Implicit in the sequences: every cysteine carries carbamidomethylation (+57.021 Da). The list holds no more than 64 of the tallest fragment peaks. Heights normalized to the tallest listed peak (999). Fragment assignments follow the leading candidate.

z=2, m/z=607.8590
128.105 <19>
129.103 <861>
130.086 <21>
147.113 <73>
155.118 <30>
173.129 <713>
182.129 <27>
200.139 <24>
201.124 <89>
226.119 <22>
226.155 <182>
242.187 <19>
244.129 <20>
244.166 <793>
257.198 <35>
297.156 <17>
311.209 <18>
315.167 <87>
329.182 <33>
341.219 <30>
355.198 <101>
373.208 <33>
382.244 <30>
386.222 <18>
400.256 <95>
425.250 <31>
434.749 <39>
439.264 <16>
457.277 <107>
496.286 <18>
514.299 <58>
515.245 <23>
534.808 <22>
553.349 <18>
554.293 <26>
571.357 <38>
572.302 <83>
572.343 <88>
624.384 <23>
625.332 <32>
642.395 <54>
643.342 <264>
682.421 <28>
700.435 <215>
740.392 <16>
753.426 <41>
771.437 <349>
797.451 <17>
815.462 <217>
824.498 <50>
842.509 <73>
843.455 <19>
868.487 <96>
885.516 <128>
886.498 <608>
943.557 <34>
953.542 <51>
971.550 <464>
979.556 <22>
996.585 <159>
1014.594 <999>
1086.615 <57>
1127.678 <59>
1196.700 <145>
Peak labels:
y1 147.113
y2 244.166
y3 373.208
y5 572.343
y6 700.435
y7 815.462
y8 886.498
y9 1014.594
y10 1127.678
b2 201.124
b4 400.256
b8 842.509
b9 971.550
b10(2+) 534.808
y1-H2O 129.103
y1-NH3 130.086
y2-H2O 226.155
y3-H2O 355.198
y6-H2O 682.421
y7-H2O 797.451
y8-H2O 868.487
y8-H2O(2+) 434.749
y9-H2O 996.585
b3-H2O 311.209
b4-H2O 382.244
b8-H2O 824.498
b9-H2O 953.542
a2 173.129
a9 943.557
int(KA) 200.139
int(IK) 242.187
int(DK) 244.129
int(KK) 257.198
int(KAD) 315.167
int(KAE) 329.182
int(KKAE) 457.277
Candidates: {"SIKADKKAEPK": "firm, 99%"}
PTMs: none | Molecular formula: C53H95N15O17 | Matched intensity: 80% | Bond coverage: 9 of 10 | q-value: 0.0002 | Source protein: NADH-cytochrome b5 reductase (hpo-19, O16521) | Position in protein: 166-176 | Protein's organism: Caenorhabditis elegans | Precursor neutral mass: 1213.703 Da | Cleavage: one end was not made by the enzyme | Stretches of unproven order: K7-A8

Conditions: The sample derives from Caenorhabditis elegans. Sample details: strain: syp-4::ha(ie29); gfp::cosa-1(meIs8); genotype: HA-tagged SYP-4, GFP-tagged COSA-1; material: meiotic nuclei from germline; time: young adult (48 hours after L1); medium: peptone-enriched nematode growth medium with E. coli OP50; treatment: bait: anti-HA antibody (SYP-4::HA); extract: anti-HA immunoprecipitation, in-gel digestion. Cleaved with chymotrypsin.